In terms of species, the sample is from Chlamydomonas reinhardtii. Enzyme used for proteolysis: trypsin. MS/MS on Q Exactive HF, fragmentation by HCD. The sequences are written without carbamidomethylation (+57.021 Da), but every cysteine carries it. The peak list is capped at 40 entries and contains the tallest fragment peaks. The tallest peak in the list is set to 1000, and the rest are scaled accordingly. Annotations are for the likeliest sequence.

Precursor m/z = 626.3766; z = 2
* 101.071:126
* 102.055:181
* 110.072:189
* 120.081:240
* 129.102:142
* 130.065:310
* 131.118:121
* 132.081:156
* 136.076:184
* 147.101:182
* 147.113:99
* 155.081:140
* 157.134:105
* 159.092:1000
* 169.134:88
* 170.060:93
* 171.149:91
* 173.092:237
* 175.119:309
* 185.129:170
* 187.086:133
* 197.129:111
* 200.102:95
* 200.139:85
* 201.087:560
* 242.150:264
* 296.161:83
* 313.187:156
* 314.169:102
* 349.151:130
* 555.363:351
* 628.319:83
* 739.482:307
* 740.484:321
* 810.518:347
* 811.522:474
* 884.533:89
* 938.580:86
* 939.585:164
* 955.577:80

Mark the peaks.
175.119 y1 +R
555.363 y5
739.482 y7 +LA
810.518 y8 +A
938.580 y9 +Q
201.087 b2 +AE
314.169 b3 +L
296.161 b3-H2O
173.092 a2
313.187 internal LQA
101.071 imm(Q)
102.055 imm(E)

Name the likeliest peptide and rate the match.
1. AELQALAPVLAR	0.99

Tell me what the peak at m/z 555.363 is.
The peak at m/z 555.363 is assigned to y5, which represents the last 5 residues (PVLAR), charge 1+.